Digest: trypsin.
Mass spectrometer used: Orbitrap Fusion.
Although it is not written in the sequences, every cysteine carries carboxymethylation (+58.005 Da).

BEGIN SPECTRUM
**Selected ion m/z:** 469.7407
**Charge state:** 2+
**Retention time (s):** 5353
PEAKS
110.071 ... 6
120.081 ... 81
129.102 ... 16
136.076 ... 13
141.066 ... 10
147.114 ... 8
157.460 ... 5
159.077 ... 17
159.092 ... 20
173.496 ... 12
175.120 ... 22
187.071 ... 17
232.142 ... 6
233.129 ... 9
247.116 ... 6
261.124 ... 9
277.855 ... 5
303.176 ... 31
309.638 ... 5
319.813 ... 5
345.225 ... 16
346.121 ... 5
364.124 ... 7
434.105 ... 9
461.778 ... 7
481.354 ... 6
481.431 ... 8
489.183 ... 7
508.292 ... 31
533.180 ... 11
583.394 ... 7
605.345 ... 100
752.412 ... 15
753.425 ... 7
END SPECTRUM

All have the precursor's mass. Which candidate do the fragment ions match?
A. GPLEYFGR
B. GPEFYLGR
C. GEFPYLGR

Option C. Per candidate, the matched b and y ions number 2 for A, 4 for B and 8 for C.

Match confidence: 99%
Fragment assignments: 605.345 = y5 | 120.081 = imm. F | 508.292 = y4 | 303.176 = y5^2 | 175.120 = y1 | 159.077 = a2 | 187.071 = b2 | 345.225 = y3 | 752.412 = y6 | 136.076 = imm. Y | 261.124 = internal PY | 233.129 = internal PY-CO | 232.142 = y2